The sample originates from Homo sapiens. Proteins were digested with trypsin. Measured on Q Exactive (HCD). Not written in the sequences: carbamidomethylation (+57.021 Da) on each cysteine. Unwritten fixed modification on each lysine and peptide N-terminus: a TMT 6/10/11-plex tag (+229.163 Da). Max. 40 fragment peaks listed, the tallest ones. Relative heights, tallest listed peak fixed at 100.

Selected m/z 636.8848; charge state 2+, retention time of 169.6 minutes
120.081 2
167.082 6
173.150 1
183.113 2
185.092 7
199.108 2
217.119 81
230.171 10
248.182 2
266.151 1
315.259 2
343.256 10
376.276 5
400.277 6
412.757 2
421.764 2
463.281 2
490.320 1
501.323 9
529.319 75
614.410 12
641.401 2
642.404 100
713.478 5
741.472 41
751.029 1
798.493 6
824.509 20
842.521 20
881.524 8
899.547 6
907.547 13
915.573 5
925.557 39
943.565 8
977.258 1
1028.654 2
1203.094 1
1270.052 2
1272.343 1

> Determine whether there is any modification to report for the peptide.
Modifications to report: none.

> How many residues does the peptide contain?
Length: 10 residues.

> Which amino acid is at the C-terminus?
Threonine, written T.

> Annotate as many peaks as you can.
- y(2) +PT, 217.12
- b(1) +L, 343.26
- b(2) +G, 400.28
- b(3) +E, 529.32
- b(4) +I, 642.40
- b(5) +V, 741.47
- b(6) +T, 842.52
- b(7) +T, 943.57
- y(2)-H2O, 199.11
- b(6)-H2O, 824.51
- b(7)-H2O, 925.56
- a(1), 315.26
- a(3), 501.32
- a(4), 614.41
- a(5), 713.48
- a(7), 915.57
- intact tag, 230.17

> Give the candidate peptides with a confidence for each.
LGEIVTTIPT [near certain]

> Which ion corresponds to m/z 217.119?
m/z 217.119 is assigned as y(2), that is, the last 2 residues (PT), charge 1+.